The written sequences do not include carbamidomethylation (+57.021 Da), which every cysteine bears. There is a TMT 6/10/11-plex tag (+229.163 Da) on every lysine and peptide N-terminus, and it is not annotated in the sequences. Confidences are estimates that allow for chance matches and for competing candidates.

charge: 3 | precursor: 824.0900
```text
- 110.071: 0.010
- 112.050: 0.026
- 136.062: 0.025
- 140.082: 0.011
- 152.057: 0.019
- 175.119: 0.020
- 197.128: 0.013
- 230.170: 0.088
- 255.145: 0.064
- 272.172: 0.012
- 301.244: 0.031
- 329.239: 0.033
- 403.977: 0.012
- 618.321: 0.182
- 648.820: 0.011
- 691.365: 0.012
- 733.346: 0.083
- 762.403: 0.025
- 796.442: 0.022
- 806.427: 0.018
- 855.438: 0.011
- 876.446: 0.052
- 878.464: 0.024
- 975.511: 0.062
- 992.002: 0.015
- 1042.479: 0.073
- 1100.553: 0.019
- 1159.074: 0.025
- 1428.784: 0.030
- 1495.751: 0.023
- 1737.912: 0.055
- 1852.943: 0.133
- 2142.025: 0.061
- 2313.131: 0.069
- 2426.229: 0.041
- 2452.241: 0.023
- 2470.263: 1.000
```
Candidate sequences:
1. VCTTAGGVPVTRPPDDSTSAPR (prob. 90%)
Elemental formula: C100[13C]4H173N30[15N]O36S
Explained intensity: 84%
Bond coverage: 10 of 21
Species: Homo sapiens
Precursor neutral mass: 2469.248 Da
Order taken from the database: C2-T4, P9-R12, P13-D15, S17-A20
Matched peaks:
- y1, 175.119
- intact tag, 230.170
- y2-NH3, 255.145
- y2, 272.172
- a1, 301.244
- b1, 329.239
- y6, 618.321
- b4, 691.365
- y7, 733.346
- b5, 762.403
- b7, 876.446
- b8, 975.511
- y10, 1042.479
- b12, 1428.784
- y14, 1495.751
- b15, 1737.912
- b16, 1852.943
- y21, 2142.025
- p, 2470.263

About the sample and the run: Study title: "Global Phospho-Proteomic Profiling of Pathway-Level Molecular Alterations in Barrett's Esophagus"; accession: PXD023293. The material is from Homo sapiens. Sample conditions: material: esophageal biopsy; multiplexed: Barrett's esophagus, paired adjacent normal and non-Barrett's control biopsies. The proteins underwent trypsin digestion. The mass spectrometer was Q Exactive HF-X. Fragment m/z values are singly charged equivalents where a charge could be assigned, and as recorded otherwise.